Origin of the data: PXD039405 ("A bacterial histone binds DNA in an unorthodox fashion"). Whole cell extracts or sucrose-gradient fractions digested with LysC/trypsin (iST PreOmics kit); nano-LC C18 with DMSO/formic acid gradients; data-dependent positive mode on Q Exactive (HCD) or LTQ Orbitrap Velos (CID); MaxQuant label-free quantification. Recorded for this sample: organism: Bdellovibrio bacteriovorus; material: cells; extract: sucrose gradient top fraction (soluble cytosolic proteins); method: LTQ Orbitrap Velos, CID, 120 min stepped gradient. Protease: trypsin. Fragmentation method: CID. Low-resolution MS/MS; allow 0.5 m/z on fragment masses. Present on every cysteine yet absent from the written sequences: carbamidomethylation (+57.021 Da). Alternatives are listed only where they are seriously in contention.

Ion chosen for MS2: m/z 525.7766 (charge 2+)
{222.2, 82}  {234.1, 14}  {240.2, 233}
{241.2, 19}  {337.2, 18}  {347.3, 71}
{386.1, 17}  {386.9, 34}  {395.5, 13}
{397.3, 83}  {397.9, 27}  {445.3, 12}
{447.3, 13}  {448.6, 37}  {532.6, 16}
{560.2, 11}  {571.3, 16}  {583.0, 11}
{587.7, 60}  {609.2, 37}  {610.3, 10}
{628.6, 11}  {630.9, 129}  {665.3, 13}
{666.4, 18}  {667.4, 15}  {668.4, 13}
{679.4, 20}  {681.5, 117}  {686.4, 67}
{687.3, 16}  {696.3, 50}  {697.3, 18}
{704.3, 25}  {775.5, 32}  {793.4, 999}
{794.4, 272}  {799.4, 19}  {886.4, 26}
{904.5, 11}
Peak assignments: y3 +LSK = 347.3, y5 +FD = 609.2, y6 +S = 696.3, y7 +P = 793.4, y7 2+ = 397.3, b6 = 704.3, y6-NH3 = 679.4, y7-H2O = 775.5, b2-H2O = 240.2, b6-H2O = 686.4, b8-H2O = 886.4, y5 isotope = 610.3, y6 isotope = 697.3, y7 isotope = 794.4
Proposed sequence: EKPSFDLSK
Probability correct: 0.99
Other candidates: none found
Elemental formula: C47H75N11O16 | Intensity explained: 72% | Bonds covered: 4 of 8 | From protein: S-adenosylmethionine decarboxylase proenzyme (speE, Q6MHD4) | Location: 129-137 | Neutral mass: 1049.539 Da | Stretches of unproven order: E1-K2, F5-D6, L7-K9